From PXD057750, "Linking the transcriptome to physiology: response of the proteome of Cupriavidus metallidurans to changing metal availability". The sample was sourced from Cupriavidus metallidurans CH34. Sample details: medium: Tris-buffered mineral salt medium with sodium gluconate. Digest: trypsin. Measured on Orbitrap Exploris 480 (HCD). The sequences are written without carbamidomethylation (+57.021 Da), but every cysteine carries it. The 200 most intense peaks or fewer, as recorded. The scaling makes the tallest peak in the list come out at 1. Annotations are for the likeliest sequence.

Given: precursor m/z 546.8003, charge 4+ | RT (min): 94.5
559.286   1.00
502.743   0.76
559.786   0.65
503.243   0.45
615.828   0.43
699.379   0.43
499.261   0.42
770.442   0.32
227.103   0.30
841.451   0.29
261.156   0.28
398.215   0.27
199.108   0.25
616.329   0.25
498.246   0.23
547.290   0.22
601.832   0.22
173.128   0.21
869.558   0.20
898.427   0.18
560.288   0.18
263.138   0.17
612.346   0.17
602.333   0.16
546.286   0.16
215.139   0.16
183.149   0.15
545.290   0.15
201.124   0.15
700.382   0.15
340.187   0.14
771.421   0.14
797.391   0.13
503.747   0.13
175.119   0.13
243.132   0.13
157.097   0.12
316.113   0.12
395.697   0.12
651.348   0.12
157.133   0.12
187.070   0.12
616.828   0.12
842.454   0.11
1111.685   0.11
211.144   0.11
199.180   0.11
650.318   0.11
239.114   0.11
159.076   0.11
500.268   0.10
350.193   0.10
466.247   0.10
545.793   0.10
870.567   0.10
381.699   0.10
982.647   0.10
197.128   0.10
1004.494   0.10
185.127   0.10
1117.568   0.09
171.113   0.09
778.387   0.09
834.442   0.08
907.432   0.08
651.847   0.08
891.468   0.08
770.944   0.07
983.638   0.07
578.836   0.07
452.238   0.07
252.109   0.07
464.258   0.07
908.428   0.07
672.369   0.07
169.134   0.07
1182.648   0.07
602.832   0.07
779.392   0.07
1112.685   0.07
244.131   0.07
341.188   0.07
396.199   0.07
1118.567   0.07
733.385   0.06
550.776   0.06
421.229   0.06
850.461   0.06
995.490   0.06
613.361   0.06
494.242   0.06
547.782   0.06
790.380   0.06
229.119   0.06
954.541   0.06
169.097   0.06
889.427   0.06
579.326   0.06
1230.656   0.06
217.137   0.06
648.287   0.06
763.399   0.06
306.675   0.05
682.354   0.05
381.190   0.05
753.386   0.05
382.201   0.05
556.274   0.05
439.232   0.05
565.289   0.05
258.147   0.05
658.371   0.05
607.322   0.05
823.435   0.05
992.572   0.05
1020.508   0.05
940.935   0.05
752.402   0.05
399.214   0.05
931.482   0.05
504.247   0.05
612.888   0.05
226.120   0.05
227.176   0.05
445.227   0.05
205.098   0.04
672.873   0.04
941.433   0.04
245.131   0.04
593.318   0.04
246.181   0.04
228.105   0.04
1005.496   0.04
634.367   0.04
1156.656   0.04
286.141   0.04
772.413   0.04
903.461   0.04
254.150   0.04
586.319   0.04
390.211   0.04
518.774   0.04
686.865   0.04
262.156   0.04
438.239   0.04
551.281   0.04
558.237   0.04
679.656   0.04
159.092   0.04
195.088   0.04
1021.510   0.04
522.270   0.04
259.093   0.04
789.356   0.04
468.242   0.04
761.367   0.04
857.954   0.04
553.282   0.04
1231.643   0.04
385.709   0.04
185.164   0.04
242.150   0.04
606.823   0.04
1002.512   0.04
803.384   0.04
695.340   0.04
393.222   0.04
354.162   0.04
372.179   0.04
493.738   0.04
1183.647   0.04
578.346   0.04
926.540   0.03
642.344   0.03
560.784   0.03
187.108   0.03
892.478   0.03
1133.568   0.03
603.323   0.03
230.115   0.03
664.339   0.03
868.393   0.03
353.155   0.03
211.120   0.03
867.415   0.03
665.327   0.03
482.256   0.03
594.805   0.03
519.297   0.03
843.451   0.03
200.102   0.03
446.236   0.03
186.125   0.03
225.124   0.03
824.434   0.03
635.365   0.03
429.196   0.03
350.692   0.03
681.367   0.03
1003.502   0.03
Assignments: 183.149 is a2 | 211.144 is b2 | 230.115 is internal-AAS | 244.131 is y2-NH3 | 261.156 is y2 | 262.156 is y2 iso1 | 306.675 is y5++ | 340.187 is b3 | 341.188 is b3 iso1 | 350.193 is y6++ | 350.692 is y6++ iso1 | 353.155 is internal-THN | 381.190 is y3-NH3 | 385.709 is y7++ | 398.215 is y3 | 399.214 is y3 iso1 | 421.229 is y8++ | 439.232 is internal-SLTH | 452.238 is b8++ | 468.242 is internal-PELQ | 499.261 is y4 | 500.268 is y4 iso1 | 550.776 is b10-NH3++ | 551.281 is b10-NH3++ iso1 | 559.286 is b10++ | 559.786 is b10++ iso1 | 560.288 is b10++ iso2 | 606.823 is b11-H2O++ | 607.322 is b11-H2O++ iso1 | 612.346 is y5 | 615.828 is b11++ | 616.329 is b11++ iso1 | 616.828 is b11++ iso2 | 672.369 is b12++ | 672.873 is b12++ iso1 | 681.367 is y6-H2O | 682.354 is y6-NH3 | 699.379 is y6 | 700.382 is y6 iso1 | 752.402 is y7-H2O | 753.386 is y7-NH3 | 823.435 is y8-H2O | 824.434 is y8-H2O iso1 | 841.451 is y8 | 842.454 is y8 iso1 | 843.451 is y8 iso2 | 857.954 is y16-NH3++ | 903.461 is b8 | 954.541 is y9 | 1117.568 is b10 | 1118.567 is b10 iso1 | 1182.648 is y11 | 1183.647 is y11 iso1 | 1230.656 is b11
Suggested sequence: LPELQQGHVDLLAASLTHNK 0.99
Mods: none
Monoisotopic mass: 2183.1699 Da
Mass error: +1.0 ppm
Explained intensity: 37%
Cleavages seen: 13 of 19
Protein match: Amino-acid-binding periplasmic abc transporter protein (Rmet_0690, Q1LQK0)
Residues: 93-112
Neutral mass: 2183.172 Da